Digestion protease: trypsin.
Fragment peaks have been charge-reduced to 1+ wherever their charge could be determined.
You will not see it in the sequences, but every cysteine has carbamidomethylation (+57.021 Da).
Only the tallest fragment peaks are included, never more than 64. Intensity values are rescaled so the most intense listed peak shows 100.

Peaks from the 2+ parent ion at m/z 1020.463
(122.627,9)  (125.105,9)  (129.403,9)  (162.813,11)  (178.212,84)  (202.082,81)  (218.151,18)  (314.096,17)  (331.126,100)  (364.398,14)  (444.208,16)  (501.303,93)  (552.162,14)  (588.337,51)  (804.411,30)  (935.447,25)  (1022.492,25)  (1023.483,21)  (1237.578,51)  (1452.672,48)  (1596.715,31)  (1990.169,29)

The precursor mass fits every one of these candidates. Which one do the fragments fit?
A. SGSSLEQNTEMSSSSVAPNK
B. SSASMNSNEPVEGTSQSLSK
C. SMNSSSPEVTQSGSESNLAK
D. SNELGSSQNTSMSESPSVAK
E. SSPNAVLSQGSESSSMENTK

Final answer: D, SNELGSSQNTSMSESPSVAK.

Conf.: confident
Fragment ions: b3 331.126; y5 501.303; b2 202.082; y6 588.337; y12 1237.578; y14 1452.672; y16 1596.715; y8 804.411; y10 1022.492; y9 935.447; y2 218.151; b3-NH3 314.096; b4 444.208